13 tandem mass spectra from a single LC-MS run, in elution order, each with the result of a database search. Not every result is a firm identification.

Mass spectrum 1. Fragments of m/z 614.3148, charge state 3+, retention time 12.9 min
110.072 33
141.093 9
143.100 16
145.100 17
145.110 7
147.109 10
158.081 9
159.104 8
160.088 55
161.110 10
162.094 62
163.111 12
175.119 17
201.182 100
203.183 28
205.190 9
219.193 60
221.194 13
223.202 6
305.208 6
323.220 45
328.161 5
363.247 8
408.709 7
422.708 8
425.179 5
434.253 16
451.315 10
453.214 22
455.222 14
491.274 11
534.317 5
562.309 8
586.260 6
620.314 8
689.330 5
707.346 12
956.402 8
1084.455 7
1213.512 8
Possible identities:
1) [iTRAQ8plex]-EGESHAENETK[iTRAQ8plex] isolated at M+2 | 75%
2) something unlisted | 25%
Interpreted peaks: imm H (110.07), tag ion (305.21), b(5)^2+ (422.71), b(1) (434.25), y(1) (451.32), b(2) (491.27), b(3) (620.31), b(4)-H2O (689.33), b(4) (707.35)

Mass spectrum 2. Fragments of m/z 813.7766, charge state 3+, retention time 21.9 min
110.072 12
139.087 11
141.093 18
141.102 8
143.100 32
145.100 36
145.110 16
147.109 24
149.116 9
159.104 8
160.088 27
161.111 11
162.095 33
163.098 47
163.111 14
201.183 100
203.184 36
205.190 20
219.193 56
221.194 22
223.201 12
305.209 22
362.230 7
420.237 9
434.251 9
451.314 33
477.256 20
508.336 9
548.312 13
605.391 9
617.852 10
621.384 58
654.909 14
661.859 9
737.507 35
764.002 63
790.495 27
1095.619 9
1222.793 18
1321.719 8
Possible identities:
1) [iTRAQ8plex]-GDK[iTRAQ8plex]GEP[Oxidation]GGPGADGVP[Oxidation]GK[iTRAQ8plex] | 35%
2) something unlisted | 65%
Interpreted peaks: tag ion (305.21), b(1) (362.23), y(1) (451.31), b(2) (477.26), y(2) (508.34), b(5)^2+ (548.31), y(3) (621.38), b(8)^2+ (661.86), b(5) (1095.62)

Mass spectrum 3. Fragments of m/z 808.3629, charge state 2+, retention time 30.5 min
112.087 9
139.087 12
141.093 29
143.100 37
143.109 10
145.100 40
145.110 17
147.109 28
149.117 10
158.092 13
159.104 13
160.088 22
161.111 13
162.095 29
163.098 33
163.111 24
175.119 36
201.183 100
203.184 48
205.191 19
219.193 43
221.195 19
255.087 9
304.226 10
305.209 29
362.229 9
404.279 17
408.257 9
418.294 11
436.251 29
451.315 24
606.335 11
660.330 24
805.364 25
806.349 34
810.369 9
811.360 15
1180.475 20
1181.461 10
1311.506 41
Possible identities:
1) [iTRAQ8plex]-MC[Carbamidomethyl]VDVNEC[Carbamidomethyl]Q[Deamidated]R | 25%
2) [iTRAQ8plex]-MC[Carbamidomethyl]VDVN[Deamidated]EC[Carbamidomethyl]QR | 5%
3) something unlisted | 70%
Positional isomers that this scan does not fully resolve.
Interpreted peaks for the first candidate: imm R-NH3 (112.09), y(1)-NH3 (158.09), y(1) (175.12), a(1) (408.26), b(1) (436.25), y(6) (806.35), b(4) (810.37), y(9) (1180.48)

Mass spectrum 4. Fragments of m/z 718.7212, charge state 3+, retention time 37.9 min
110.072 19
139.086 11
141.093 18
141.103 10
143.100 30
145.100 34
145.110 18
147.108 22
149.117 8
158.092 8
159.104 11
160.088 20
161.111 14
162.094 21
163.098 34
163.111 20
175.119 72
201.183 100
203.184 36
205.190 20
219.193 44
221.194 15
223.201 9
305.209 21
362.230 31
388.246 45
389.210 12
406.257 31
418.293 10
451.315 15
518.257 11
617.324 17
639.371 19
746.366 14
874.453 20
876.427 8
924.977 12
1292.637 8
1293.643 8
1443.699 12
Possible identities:
1) [iTRAQ8plex]-TPEEDVK[iTRAQ8plex]EVEVDR isolated at M+1 | 99%
Protein's organism: Homo sapiens | Residues whose order the peaks leave open: P2-D5, V6-K7, V11-D12
Interpreted peaks: y(1)-NH3 (158.09), y(1) (175.12), y(3) (389.21), b(1) (406.26), y(4) (518.26), y(5) (617.32), y(8)^2+ (639.37), y(6) (746.37), y(12)^2+ (874.45), b(5) (876.43)

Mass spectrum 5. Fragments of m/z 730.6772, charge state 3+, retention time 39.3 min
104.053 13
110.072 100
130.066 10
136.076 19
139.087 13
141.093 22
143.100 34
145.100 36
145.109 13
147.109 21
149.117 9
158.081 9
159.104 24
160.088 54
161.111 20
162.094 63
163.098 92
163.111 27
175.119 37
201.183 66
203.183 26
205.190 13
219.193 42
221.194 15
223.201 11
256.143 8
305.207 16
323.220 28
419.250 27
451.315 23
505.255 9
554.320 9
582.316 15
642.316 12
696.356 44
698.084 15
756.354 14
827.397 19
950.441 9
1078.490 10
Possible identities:
1) [iTRAQ8plex]-NYNMPWGAGHNHC[Carbamidomethyl]LGR isolated at M+2 | 99%
Protein's organism: Homo sapiens | Residues whose order the peaks leave open: P5-W6, G7-A8, G9-H10, C13-G15
Interpreted peaks: imm M (104.05), imm H (110.07), imm Y (136.08), y(1) (175.12), b(1) (419.25), y(4) (505.26), a(2) (554.32), b(2) (582.32), y(5) (642.32), b(3) (696.36), y(6) (756.35), b(4) (827.40), y(8) (950.44), y(10) (1078.49)

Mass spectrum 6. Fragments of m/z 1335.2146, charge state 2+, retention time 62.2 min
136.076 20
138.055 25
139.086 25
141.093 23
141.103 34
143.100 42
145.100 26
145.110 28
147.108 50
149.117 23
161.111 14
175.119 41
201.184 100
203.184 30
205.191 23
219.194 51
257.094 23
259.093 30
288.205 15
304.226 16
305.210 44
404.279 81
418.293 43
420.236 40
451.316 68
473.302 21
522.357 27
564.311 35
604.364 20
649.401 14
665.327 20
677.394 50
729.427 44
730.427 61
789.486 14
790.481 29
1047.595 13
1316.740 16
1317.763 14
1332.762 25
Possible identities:
1) [iTRAQ8plex]-VC[Carbamidomethyl]LIGC[Carbamidomethyl]GFSTGYGSAVNVAK[iTRAQ8plex] isolated at M+1 | 80%
2) something unlisted | 20%
Interpreted peaks: imm Y (136.08), tag ion (305.21), b(1) (404.28), y(1) (451.32), y(2) (522.36), b(2) (564.31), a(3) (649.40), b(3) (677.39), b(4) (790.48)

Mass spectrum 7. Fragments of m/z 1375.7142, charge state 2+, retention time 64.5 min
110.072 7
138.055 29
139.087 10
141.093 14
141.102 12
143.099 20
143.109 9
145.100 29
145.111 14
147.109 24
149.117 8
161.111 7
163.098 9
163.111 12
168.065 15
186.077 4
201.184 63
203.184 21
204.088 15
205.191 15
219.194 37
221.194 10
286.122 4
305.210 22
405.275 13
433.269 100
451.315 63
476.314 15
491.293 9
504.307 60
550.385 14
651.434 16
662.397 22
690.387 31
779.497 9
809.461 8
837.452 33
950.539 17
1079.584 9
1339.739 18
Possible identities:
1) [iTRAQ8plex]-QAWFIENEEQEYVQTVK[iTRAQ8plex] isolated at M+1 | 95%
Protein's organism: Homo sapiens | Residues whose order the peaks leave open: N7-V13
Interpreted peaks: tag ion (305.21), a(1) (405.28), b(1) (433.27), y(1) (451.32), a(2) (476.31), b(2) (504.31), y(2) (550.39), y(3) (651.43), a(3) (662.40), b(3) (690.39), y(4) (779.50), a(4) (809.46), b(4) (837.45), b(5) (950.54), b(6) (1079.58)

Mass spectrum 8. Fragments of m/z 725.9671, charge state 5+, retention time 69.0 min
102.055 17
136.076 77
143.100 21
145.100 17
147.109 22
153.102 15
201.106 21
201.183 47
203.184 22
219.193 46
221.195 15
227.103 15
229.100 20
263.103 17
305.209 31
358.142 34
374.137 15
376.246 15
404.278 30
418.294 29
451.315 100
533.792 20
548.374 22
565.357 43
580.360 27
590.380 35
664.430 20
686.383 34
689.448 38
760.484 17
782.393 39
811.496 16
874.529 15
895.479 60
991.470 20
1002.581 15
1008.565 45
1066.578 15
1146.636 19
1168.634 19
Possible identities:
1) [iTRAQ8plex]-VSVVANTPSGPVEAFDFDEYQPEM[Oxidation]LEK[iTRAQ8plex] isolated at M+3 | 75%
2) [iTRAQ8plex]-VSVVANTPSGPVEAFDFDEYQP[Oxidation]EMLEK[iTRAQ8plex] isolated at M+3 | 15%
Positional isomers that this scan does not fully resolve.
Protein's organism: Homo sapiens
Interpreted peaks for the first candidate: imm E (102.06), imm Y (136.08), int(PEM[Oxidation]) (374.14), b(1) (404.28), y(1) (451.32), y(6)^2+ (533.79), y(2) (580.36), b(3) (590.38), b(4) (689.45), b(5) (760.48), b(6) (874.53), y(6)-CH4SO (1002.58), y(6) (1066.58)

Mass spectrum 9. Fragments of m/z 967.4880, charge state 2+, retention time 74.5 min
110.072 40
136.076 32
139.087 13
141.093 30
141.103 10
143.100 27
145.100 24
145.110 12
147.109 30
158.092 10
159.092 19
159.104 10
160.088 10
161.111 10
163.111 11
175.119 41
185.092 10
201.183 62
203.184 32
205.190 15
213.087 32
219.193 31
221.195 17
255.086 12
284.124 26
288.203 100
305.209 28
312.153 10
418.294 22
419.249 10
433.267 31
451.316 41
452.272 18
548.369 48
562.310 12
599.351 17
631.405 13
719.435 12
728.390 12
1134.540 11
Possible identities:
1) [iTRAQ8plex]-QEFEFWYPVDLR isolated at M+1 | 65%
2) something unlisted | 35%
Interpreted peaks: imm Y (136.08), y(1)-NH3 (158.09), imm W (159.09), y(1) (175.12), y(2) (288.20), int(PVD) (312.15), b(1) (433.27), b(2) (562.31), y(5) (599.35)

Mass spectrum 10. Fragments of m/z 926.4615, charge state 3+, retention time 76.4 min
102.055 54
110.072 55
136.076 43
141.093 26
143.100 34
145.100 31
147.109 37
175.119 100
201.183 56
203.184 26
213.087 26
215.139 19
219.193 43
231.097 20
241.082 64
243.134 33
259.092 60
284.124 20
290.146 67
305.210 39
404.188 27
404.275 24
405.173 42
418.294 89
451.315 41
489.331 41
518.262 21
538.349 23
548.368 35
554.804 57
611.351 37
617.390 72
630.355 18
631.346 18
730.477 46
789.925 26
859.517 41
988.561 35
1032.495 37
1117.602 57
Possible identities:
1) [iTRAQ8plex]-IAQLEEELEEEQGNTELIN[Deamidated]DR | 90%
Protein's organism: Homo sapiens | Residues whose order the peaks leave open: L8-Q12, G13-E16
Interpreted peaks: imm E (102.06), y(1) (175.12), int(TE-H2O) (213.09), int(LE-CO) (215.14), int(TE) (231.10), int(EE-H2O) (241.08), int(LE) (243.13), int(EE) (259.09), y(2) (290.15), tag ion (305.21), y(3) (405.17), b(1) (418.29), b(2) (489.33), y(4) (518.26), b(3) (617.39), y(5) (631.35), b(4) (730.48), b(5) (859.52), b(6) (988.56), y(9) (1032.50), b(7) (1117.60)

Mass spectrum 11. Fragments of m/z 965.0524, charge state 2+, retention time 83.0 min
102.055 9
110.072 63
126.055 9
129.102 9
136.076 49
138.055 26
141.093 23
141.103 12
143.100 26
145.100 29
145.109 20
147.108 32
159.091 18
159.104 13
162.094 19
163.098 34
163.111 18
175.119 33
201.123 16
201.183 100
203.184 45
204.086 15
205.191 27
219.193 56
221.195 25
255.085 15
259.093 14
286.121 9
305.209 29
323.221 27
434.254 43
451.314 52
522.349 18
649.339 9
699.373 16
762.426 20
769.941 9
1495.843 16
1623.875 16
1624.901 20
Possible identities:
1) [iTRAQ8plex]-EASGLLSLTSTLYLR isolated at M+1 | 75%
2) something unlisted | 25%
Interpreted peaks: imm E (102.06), imm Y (136.08), y(1) (175.12), b(1) (434.25), b(4) (649.34), b(5) (762.43)

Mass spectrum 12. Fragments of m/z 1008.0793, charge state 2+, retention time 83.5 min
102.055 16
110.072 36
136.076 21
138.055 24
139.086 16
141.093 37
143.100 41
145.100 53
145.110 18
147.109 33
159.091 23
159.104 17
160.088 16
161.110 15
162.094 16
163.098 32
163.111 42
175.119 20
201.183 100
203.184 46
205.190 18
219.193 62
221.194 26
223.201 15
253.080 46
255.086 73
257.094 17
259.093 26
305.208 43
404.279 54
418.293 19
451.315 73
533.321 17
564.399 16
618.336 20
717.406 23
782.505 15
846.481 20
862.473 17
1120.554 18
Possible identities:
1) [iTRAQ8plex]-VESLQ[Deamidated]EEIAFLK[iTRAQ8plex] | 95%
Protein's organism: Homo sapiens | Residues whose order the peaks leave open: S3-Q5, A9-F10
Interpreted peaks: imm E (102.06), tag ion (305.21), b(1) (404.28), y(1) (451.32), b(2) (533.32), y(2) (564.40), y(4) (782.51), b(5) (862.47), b(7) (1120.55)

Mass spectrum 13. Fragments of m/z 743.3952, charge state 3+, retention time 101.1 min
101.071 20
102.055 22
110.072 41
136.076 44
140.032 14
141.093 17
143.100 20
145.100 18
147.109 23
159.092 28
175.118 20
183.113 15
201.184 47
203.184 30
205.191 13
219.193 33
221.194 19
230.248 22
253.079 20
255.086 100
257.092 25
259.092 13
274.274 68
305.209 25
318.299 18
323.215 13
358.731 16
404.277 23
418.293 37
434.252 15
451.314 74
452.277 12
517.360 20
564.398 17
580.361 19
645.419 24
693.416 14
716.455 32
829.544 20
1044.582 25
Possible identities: not identified

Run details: Sample species: Homo sapiens. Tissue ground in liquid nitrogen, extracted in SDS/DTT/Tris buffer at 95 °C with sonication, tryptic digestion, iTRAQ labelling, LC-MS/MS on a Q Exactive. The proteins underwent trypsin digestion. MS instrument: Q Exactive.